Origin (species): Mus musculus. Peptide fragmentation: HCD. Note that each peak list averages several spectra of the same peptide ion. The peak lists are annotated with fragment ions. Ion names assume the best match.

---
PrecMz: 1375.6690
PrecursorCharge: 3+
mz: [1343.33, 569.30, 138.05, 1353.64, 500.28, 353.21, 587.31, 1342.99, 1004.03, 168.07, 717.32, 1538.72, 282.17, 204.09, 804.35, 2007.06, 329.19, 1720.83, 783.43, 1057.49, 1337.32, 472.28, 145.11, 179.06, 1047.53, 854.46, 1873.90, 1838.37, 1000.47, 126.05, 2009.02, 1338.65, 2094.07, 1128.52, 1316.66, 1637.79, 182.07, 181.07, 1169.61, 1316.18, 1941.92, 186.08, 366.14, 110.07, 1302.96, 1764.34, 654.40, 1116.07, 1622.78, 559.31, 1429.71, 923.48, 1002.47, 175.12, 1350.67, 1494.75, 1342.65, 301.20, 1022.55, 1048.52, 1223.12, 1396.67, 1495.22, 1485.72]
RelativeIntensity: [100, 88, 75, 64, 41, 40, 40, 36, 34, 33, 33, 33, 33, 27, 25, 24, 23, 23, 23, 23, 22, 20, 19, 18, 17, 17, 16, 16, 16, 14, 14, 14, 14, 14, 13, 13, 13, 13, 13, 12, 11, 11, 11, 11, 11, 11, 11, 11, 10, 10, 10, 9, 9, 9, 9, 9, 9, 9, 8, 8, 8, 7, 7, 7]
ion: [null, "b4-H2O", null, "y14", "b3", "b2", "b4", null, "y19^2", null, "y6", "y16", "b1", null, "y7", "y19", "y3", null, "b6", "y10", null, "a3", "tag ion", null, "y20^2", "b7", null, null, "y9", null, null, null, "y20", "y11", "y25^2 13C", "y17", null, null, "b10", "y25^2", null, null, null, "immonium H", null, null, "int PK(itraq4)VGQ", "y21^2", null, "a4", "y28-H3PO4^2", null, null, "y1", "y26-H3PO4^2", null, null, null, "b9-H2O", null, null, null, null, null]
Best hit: (itraq4)-HAFSPVASVESAS(ph)GETLHSPK(itraq4)VGQPGAAGPVSPMC(cam)PGR (more likely than not); alternatively (itraq4)-HAFSPVASVES(ph)ASGETLHSPK(itraq4)VGQPGAAGPVSPMC(cam)PGR (less likely)
The fragments leave the site open.
Source protein: Alpha-2-HS-glycoprotein (Ahsg, P29699)
Location: 302-339
Taxon: Mus musculus